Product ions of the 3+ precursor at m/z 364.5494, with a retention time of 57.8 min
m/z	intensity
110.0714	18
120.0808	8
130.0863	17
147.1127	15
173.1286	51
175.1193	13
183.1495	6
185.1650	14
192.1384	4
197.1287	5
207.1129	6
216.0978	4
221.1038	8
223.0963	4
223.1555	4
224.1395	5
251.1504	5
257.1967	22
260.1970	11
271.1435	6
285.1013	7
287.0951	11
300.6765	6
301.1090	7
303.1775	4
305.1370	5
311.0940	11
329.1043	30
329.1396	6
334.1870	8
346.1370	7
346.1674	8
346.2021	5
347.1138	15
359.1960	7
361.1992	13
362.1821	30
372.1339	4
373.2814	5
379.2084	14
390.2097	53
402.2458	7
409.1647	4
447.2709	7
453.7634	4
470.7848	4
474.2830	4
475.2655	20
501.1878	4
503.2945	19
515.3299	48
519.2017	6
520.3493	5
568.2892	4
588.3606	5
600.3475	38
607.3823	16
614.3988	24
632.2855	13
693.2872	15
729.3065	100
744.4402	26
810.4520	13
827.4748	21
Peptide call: QLHLPLSQR
How sure: very high, 99%
Modifications: none
Formula: C48H82N16O13
Mass error: +1.5 ppm
Share of listed intensity explained: 27%
Backbone bonds with an ion: 6 of 8
Organism: Homo sapiens
Observed mass: 1090.626 Da
Residues whose order the peaks leave open: Q1-H3
Assigned peaks: [(175.1193, "y1"), (303.1775, "y2"), (390.2097, "y3"), (503.2945, "y4"), (600.3475, "y5"), (300.6765, "y5++"), (379.2084, "b3"), (224.1395, "b2-H2O"), (361.1992, "b3-H2O"), (362.1821, "b3-NH3"), (474.2830, "b4-H2O"), (475.2655, "b4-NH3"), (110.0714, "imm H")]

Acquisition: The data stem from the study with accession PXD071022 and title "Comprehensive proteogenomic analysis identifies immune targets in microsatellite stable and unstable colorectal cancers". Biological source: Homo sapiens. Sample conditions: material: primary tumor tissue (sigmoid colon); clinical group: colon adenocarcinoma; extract: HLA class I peptides (W6/32 immunoprecipitation). The peptides were not produced by a protease digestion step. Spectrometer: Orbitrap Ascend.